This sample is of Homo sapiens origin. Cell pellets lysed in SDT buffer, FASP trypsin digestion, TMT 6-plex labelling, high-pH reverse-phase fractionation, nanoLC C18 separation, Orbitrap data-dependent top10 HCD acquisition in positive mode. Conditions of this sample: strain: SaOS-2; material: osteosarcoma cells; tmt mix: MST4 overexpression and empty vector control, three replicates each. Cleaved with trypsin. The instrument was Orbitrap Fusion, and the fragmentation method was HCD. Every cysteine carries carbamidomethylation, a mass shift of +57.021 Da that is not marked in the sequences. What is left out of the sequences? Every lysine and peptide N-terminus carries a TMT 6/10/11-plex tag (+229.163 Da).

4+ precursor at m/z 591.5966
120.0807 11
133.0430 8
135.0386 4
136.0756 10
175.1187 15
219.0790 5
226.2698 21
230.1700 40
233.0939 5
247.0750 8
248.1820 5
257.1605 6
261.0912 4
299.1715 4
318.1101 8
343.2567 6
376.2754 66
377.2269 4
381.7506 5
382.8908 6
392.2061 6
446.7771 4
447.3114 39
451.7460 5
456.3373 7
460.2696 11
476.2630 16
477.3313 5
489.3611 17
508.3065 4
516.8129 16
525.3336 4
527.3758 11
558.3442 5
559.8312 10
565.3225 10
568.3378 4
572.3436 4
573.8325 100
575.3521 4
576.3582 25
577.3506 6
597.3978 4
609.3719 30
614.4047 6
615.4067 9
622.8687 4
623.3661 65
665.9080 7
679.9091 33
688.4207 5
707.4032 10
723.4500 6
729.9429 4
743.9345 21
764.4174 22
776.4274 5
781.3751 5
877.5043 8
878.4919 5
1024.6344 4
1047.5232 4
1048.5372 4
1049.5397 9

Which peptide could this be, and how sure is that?
GRPLHELNVLQLGMEAK
Reliability: 0.99

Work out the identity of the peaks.
cleaved tag 230.1700
int. ME-28 233.0939
int. ME 261.0912
int. QLG 299.1715
int. GME 318.1101
y1 376.2754
b8^3 382.8908
y2 447.3114
b6^2 460.2696
b7-17^2 508.3065
b7^2 516.8129
y3-18 558.3442
y8^2 559.8312
b8-17^2 565.3225
b8^2 573.8325
y3 576.3582
y9^2 609.3719
b9^2 623.3661
b10^2 679.9091
y4 707.4032
b11^2 743.9345
y5 764.4174
y6 877.5043

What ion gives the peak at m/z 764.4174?
The identity of the m/z 764.4174 peak is y5: the last 5 residues (GMEAK), charge 1+.

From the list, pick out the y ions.
y1, y2, y3, y4, y5, y6, y8 and y9.